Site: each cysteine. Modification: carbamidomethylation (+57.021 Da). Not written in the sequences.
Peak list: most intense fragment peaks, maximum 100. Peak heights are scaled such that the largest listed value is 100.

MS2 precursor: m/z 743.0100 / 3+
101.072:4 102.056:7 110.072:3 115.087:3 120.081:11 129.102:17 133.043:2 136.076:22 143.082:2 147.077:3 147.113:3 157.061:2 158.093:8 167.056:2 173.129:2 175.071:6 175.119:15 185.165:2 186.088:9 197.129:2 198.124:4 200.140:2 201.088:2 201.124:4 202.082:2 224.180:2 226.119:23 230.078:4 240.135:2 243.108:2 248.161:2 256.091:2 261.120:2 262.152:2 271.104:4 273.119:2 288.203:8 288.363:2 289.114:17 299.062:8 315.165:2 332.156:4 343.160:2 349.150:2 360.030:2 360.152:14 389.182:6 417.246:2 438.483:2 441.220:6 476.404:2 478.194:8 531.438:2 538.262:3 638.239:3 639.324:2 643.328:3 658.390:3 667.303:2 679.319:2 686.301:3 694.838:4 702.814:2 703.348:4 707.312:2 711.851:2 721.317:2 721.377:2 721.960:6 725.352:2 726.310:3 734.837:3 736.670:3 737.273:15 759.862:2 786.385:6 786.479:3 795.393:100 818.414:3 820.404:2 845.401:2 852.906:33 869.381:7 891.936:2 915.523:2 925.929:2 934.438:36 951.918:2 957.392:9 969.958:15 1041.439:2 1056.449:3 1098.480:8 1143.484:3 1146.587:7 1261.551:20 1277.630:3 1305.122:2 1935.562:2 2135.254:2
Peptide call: SSNAYDPSQMCAEKQLELR
Certainty: very strong, 99%
PTMs: only the fixed ones | Chemical formula: C91H147N27O34S2 | Calculated monoisotopic mass: 2226.0045 Da | Precursor error: +1.6 ppm | Share of listed intensity explained: 57% | Backbone bonds with an ion: 14 of 18
Peak annotations: 795.393 is y13^2, 934.438 is y15^2, 852.906 is y14^2, 136.076 is immonium Y, 289.114 is b3, 969.958 is y16^2, 175.119 is y1, 360.152 is b4, 186.088 is int. NA, 288.203 is y2, 158.093 is y1-NH3, 102.056 is immonium E, 1146.587 is y9, 786.385 is y13-H2O^2, 175.071 is b2, 332.156 is a4, 101.072 is immonium Q, 703.348 is y11^2, 271.104 is b3-H2O, 694.838 is y11-NH3^2, 147.077 is a2, 1277.630 is y10, 638.239 is b6, 786.479 is y6, 658.390 is y5, 157.061 is b2-H2O, 349.150 is int. NAY, 417.246 is y3, 202.082 is int. SN, 915.523 is y7, 261.120 is a3, 201.088 is int. AE, 273.119 is int. SNA, 639.324 is y10^2, 133.043 is immonium C(cam), 925.929 is y15-NH3^2

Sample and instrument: In terms of species, the sample is from Homo sapiens. Sample details: strain: K562; material: nuclear fraction; extract: total protein; method: nanoLC-MS/MS Q Exactive Plus, data-dependent. enzyme=trypsin. Dissociation method: HCD.